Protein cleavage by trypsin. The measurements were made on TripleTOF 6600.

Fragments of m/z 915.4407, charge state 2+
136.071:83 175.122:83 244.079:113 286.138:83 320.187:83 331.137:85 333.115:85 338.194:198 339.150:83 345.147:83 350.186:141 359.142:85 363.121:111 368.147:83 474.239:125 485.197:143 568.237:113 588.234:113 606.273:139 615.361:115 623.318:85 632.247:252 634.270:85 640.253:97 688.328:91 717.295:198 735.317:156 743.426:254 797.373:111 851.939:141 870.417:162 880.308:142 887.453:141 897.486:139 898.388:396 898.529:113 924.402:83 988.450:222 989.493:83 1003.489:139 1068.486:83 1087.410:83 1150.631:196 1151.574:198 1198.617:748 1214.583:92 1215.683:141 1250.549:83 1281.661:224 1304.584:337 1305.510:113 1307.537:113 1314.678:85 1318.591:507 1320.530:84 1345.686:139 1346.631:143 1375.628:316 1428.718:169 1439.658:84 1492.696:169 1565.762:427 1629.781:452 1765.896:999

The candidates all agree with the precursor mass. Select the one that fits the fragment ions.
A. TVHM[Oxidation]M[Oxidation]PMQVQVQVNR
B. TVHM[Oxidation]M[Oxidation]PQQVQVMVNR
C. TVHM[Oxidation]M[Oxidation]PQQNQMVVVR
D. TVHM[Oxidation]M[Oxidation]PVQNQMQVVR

Chosen: A (TVHM[Oxidation]M[Oxidation]PMQVQVQVNR).

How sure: fairly high, 85%
Lower-ranked matches: TVHM[Oxidation]MPM[Oxidation]QVQVQVNR (very low, 15%)
Peaks accounted for (top candidate): 175.12 = y1, 615.36 = y5, 632.25 = b5, 743.43 = y6, 1198.62 = y10, 1345.69 = y11, 1428.72 = y12-CH4SO, 1492.70 = y12, 1629.78 = y13